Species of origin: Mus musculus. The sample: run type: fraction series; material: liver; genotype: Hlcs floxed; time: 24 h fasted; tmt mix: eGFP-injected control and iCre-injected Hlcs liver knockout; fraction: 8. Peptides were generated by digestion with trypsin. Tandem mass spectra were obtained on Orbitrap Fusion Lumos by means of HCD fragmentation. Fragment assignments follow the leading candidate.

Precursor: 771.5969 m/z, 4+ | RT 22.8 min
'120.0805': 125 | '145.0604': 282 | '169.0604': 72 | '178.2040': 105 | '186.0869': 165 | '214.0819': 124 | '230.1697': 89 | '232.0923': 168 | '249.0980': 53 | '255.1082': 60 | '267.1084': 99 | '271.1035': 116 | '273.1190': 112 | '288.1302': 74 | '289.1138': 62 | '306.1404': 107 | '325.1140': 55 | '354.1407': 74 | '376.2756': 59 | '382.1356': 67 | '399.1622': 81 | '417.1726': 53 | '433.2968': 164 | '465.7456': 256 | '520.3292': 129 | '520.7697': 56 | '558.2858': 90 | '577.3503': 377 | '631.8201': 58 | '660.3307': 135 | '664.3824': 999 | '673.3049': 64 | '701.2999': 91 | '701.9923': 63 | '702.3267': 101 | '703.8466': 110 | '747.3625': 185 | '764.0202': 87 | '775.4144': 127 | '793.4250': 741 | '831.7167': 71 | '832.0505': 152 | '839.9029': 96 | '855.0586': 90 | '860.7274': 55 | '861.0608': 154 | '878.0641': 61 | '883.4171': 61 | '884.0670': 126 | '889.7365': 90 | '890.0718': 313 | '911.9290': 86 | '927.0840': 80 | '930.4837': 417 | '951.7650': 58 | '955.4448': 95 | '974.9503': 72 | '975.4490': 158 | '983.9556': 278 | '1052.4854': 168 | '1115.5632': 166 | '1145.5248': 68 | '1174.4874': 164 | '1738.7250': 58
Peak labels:
120.0805 Imm-F
145.0604 b2
186.0869 int(GQ)
214.0819 b3-H2O
230.1697 whole tag
232.0923 b3
249.0980 int(HE-H2O)
255.1082 int(SGQ-H2O)
267.1084 int(HE)
271.1035 b4-H2O
273.1190 int(SGQ)
289.1138 b4
354.1407 int(HES)
376.2756 y1
399.1622 b5-H2O
417.1726 b5
433.2968 y2
465.7456 y7(2+)
520.3292 y3
520.7697 y8-H2O(2+)
558.2858 y9(2+)
577.3503 y4
631.8201 y10(2+)
660.3307 y11(2+)
664.3824 y5
701.9923 y20(3+)
702.3267 y20(3+) 13C
703.8466 y12(2+)
747.3625 y13(2+)
775.4144 y6-H2O
793.4250 y6
831.7167 y24(3+)
832.0505 y24(3+) 13C
839.9029 y15(2+)
860.7274 y25(3+)
861.0608 y25(3+) 13C
883.4171 y16(2+)
889.7365 y26(3+)
911.9290 y17(2+)
930.4837 y7
955.4448 y18(2+)
974.9503 y19-H2O(2+)
975.4490 y19-NH3(2+)
983.9556 y19(2+)
1052.4854 y20(2+)
1115.5632 y9
1174.4874 b13
Assignment: SGSGQSSGFGQHGSGSGQSSGFGQHESGSGK[TMT6plex]
Reliability: 0.99
Runners-up: none in contention
Calculated monoisotopic mass: 3082.3564 Da | Matched intensity: 83% | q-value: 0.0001 | Protein: Filaggrin-2 (FLG2, Q5D862) | Location: 953-983 | Measured neutral mass: 3082.358 Da | Residues whose order the peaks leave open: S1-G2, G8-Q11, G17-Q18, G23-Q24